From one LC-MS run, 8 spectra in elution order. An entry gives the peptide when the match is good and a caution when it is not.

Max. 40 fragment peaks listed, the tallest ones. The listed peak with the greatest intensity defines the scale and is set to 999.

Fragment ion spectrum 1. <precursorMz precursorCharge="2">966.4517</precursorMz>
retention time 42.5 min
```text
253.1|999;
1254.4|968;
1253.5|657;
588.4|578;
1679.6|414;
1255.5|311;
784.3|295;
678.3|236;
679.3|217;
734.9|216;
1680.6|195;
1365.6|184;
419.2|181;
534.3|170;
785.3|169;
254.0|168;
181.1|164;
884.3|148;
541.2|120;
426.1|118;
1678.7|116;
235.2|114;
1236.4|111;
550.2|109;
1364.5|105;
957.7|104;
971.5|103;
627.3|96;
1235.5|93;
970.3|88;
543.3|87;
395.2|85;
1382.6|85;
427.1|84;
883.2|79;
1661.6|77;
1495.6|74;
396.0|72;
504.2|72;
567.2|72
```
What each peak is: 235.2 = b(2)-H2O+ | 253.1 = b(2)+ | 419.2 = y(5)+ or b(4)-H2O+ | 534.3 = y(6)+ | 550.2 = b(5)+ | 627.3 = y(12)++ | 678.3 = b(6)+ | 784.3 = y(8)+ | 785.3 = y(8)+ isotope | 883.2 = y(9)+ | 957.7 = p-NH3++ | 970.3 = y(10)+ | 1235.5 = y(12)-H2O+ | 1236.4 = y(12)-NH3+ | 1253.5 = y(12)+ | 1364.5 = y(13)-NH3+ | 1495.6 = b(13)-NH3+ | 1661.6 = y(16)-NH3+ | 1678.7 = y(16)+
Peptide candidates:
1) HDPSLQPWSVSYDGGSAK at M+1 | 0.90

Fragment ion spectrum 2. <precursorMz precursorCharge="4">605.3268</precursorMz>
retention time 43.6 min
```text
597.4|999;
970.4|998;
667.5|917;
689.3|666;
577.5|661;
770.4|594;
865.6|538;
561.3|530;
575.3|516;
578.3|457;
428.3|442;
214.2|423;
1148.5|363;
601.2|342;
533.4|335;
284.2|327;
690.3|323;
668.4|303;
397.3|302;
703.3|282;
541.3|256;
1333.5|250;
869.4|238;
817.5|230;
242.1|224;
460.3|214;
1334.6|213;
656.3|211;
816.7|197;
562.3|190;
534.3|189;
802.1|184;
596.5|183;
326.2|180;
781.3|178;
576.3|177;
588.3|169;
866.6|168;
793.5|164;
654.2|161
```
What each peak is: 460.3 = y(4)+ | 561.3 = b(5)+ | 562.3 = b(5)+ isotope | 575.3 = y(5)+ | 576.3 = y(5)+ isotope | 577.5 = y(16)+++ | 667.5 = y(12)++ | 689.3 = b(6)+ | 690.3 = b(6)+ isotope | 703.3 = y(6)+ | 802.1 = b(15)++ | 816.7 = y(15)++ or y(7)+ | 865.6 = y(16)++ | 1333.5 = y(12)+ | 1334.6 = y(12)+ isotope
Peptide candidates:
1) RYAGLKPGELPTCESLKDTIAR | 0.90

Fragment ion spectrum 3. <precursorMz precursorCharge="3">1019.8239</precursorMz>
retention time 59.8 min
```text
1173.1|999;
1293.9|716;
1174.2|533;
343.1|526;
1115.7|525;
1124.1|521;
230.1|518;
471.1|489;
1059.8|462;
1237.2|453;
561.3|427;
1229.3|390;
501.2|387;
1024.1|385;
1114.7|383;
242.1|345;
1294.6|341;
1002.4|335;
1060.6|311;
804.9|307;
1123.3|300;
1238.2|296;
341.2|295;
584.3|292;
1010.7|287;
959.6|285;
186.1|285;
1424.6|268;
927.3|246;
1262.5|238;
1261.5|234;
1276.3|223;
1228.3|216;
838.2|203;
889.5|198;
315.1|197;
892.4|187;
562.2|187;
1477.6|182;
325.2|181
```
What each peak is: 230.1 = b(2)+ | 315.1 = a(3)+ | 325.2 = b(3)-H2O+ | 343.1 = b(3)+ | 471.1 = b(4)+ | 501.2 = y(4)+ | 584.3 = b(5)+ | 838.2 = y(14)++ | 889.5 = b(16)-H2O++ | 959.6 = y(16)++ | 1024.1 = y(17)++ | 1059.8 = y(18)++ | 1123.3 = y(19)++ | 1173.1 = y(20)++ | 1228.3 = y(21)-H2O++ | 1237.2 = y(21)++ | 1261.5 = y(10)+ | 1293.9 = y(22)++
Peptide candidates:
1) NDLQLQVQAEQDNLADAEERC[+57.0215]DQLIK at M+1 | 0.35

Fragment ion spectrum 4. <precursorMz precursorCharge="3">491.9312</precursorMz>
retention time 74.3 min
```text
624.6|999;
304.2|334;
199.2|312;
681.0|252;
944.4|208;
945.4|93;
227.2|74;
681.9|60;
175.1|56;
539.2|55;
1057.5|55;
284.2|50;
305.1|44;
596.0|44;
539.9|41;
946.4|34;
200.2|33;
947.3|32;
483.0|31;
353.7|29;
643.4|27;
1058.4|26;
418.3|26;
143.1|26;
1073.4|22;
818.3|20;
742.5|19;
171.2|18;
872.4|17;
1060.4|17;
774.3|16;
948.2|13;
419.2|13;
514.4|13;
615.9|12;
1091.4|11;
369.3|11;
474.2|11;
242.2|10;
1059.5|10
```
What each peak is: 175.1 = y(1)+ | 199.2 = a(2)+ | 227.2 = b(2)+ | 284.2 = b(3)+ | 304.2 = y(2)+ | 353.7 = y(5)++ | 418.3 = y(6)++ | 483.0 = y(7)++ | 539.2 = y(8)++ | 596.0 = y(9)++ | 624.6 = y(10)++ | 681.0 = y(11)++ | 818.3 = y(6)-NH3+
Peptide candidates:
1) LLGLLEEMRDER | 0.99

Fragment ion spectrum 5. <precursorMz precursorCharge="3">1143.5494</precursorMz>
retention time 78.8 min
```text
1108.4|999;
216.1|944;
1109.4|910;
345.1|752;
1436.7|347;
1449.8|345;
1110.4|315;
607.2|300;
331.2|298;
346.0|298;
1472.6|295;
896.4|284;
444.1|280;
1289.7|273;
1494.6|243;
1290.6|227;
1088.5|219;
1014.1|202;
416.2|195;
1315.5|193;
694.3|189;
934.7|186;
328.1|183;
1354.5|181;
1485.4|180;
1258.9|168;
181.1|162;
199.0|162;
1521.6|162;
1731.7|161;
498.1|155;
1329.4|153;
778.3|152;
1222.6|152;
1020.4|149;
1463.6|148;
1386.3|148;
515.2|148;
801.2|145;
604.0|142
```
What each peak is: 199.0 = b(2)-NH3+ | 216.1 = b(2)+ | 328.1 = b(3)-NH3+ | 331.2 = y(3)+ | 345.1 = b(3)+ | 416.2 = a(4)+ | 444.1 = b(4)+ | 498.1 = b(5)-NH3+ | 515.2 = b(5)+ | 607.2 = y(5)+ | 694.3 = y(6)+ | 801.2 = b(8)+ | 896.4 = y(8)+ | 934.7 = y(16)++ | 1108.4 = y(10)+ | 1485.4 = b(26)++ | 1731.7 = y(15)+
Peptide candidates:
1) SQEVATNANYRNVIHTYN[+0.9840]MLPDAMSFELAK | 0.35
2) SQEVATNANYR[+0.9840]NVIHTYNMLPDAMSFELAK | 0.15
3) SQEVATNANYRNVIHTYNMLPDAMSFELAK at M+1 | 0.10
4) SQEVATNANYRN[+0.9840]VIHTYNMLPDAMSFELAK | 0.10

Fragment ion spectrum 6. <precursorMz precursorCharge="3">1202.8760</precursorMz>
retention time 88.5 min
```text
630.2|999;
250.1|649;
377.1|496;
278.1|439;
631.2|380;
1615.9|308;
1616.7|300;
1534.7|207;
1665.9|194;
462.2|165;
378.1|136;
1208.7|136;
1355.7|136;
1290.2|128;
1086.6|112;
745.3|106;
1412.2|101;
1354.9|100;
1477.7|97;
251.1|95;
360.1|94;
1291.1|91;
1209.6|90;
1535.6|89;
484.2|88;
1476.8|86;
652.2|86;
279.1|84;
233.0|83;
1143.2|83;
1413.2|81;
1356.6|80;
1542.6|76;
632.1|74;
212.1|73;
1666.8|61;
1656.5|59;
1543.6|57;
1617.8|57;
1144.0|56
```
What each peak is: 250.1 = a(2)+ | 278.1 = b(2)+ | 360.1 = b(3)-NH3+ | 377.1 = b(3)+ | 378.1 = b(3)+ isotope | 462.2 = y(3)+ | 630.2 = y(5)+ | 631.2 = y(5)+ isotope | 745.3 = y(6)+ | 1086.6 = y(17)++ | 1143.2 = y(18)++ | 1208.7 = y(19)++ | 1290.2 = y(20)++ | 1354.9 = y(21)++ | 1355.7 = y(11)+ | 1356.6 = y(11)+ isotope | 1412.2 = y(22)++ | 1476.8 = y(23)++ | 1615.9 = y(25)++
Peptide candidates:
1) NYVYDEDEYMIQEEEWDRDLLLDPAWEK | 0.99

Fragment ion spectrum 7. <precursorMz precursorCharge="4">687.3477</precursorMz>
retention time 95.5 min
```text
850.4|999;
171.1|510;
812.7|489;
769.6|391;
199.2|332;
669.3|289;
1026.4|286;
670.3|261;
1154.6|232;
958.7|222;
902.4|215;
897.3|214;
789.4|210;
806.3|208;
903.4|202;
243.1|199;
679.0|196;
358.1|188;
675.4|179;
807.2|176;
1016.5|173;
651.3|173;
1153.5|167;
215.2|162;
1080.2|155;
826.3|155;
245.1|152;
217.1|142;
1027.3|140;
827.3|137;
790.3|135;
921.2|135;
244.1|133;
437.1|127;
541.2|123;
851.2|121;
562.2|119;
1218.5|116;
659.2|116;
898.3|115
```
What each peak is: 171.1 = a(2)+ | 199.2 = b(2)+ | 437.1 = y(3)+ | 651.3 = y(10)++ | 659.2 = b(11)++ | 675.4 = a(6)+ | 679.0 = y(5)+ | 769.6 = y(18)+++ | 812.7 = y(19)+++ | 826.3 = y(6)+ | 850.4 = y(20)+++ | 897.3 = y(7)+ | 898.3 = y(7)+ isotope | 958.7 = y(15)++ | 1026.4 = y(8)+ | 1027.3 = y(8)+ isotope | 1080.2 = y(17)++ | 1153.5 = y(18)++ | 1154.6 = y(9)+ | 1218.5 = y(19)++
Peptide candidates:
1) VVIEFN[+0.9840]KDQLEEFKEAFELFDR | 0.50
2) VVIEFNKDQ[+0.9840]LEEFKEAFELFDR | 0.35
3) VVIEFNKDQLEEFKEAFELFDR at M+1 | 0.05

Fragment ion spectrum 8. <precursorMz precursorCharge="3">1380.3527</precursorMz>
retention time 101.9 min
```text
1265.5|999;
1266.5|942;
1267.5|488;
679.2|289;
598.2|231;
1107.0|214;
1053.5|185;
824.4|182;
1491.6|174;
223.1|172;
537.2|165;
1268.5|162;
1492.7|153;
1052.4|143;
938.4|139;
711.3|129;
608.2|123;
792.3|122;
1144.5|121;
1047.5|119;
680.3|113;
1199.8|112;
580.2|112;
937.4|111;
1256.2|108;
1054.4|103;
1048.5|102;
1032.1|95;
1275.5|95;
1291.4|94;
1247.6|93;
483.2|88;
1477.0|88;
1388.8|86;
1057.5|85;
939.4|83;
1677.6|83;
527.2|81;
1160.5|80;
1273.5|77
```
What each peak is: 527.2 = y(9)++ | 537.2 = y(4)+ | 608.2 = y(5)+ | 679.2 = y(6)+ | 680.3 = y(6)+ isotope | 792.3 = y(7)+ | 939.4 = y(8)+ | 1052.4 = b(19)-NH3++ or b(19)-H2O++ | 1053.5 = y(9)+ | 1054.4 = y(9)+ isotope | 1057.5 = b(10)-NH3+ | 1265.5 = y(11)+ | 1266.5 = y(11)+ isotope | 1491.6 = y(13)+ | 1492.7 = y(13)+ isotope
Peptide candidates:
1) SYPGSQLDILIDQGKDDQFLLDGQLLPDNFIAAC[+57.0215]TEK at M+1 | 0.55

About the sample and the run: This sample is of Homo sapiens origin. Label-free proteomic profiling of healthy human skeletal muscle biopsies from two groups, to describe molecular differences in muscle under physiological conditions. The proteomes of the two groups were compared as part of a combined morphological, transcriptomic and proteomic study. Cryosections lysed in SDS buffer with sonication, reduced (TCEP), alkylated (IAA), S-Trap trypsin digestion; nano-LC C18 120 min gradient, DIA acquisition on Orbitrap with iRT standards; MaxQuant library-based LFQ. Sample details: material: skeletal muscle biopsy; clinical group: healthy (no neuromuscular disorder); extract: whole tissue protein lysate, tryptic digest. Digest: trypsin. The instrument in this experiment was Orbitrap Fusion Lumos; ions were fragmented by HCD. Fragments were measured at unit resolution, so match them within 0.5 m/z.